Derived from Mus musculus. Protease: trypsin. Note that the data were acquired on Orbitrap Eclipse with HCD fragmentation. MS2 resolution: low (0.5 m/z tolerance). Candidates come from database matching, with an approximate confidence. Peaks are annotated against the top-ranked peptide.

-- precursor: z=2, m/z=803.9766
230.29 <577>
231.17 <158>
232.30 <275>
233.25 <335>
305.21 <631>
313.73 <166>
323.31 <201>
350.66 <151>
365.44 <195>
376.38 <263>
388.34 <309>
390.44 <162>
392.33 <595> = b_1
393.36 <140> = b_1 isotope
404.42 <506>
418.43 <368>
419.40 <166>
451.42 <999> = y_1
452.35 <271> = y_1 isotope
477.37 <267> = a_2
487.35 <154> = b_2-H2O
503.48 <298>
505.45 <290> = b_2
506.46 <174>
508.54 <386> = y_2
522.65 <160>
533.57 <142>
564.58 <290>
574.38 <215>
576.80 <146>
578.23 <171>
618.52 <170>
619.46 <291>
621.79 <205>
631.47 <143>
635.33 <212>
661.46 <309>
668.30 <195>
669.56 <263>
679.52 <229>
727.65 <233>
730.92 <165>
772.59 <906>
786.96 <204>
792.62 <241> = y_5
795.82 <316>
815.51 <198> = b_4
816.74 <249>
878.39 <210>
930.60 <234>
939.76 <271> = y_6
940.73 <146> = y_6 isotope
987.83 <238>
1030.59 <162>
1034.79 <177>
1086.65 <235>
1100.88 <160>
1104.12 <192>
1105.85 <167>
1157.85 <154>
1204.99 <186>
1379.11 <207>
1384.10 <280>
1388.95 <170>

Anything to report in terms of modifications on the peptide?
Affirmative: a TMTpro tag on the N-terminus and a TMTpro tag on K9.

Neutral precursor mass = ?
By the relation M = (m/z − 1.00728) × 2, M is 1605.939 Da.

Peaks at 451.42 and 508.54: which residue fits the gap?
The distance between the peaks is 57.12, which fits the residue mass of glycine (G), 57.02.

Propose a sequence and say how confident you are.
[TMTpro]-SLYFNGLGK[TMTpro]
P(correct): 99%

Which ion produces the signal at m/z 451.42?
That's y_1 at m/z 451.42, in other words the last residue (K), charge 1+.

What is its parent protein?
Reelin (Reln, Q60841), residues 1483 to 1491.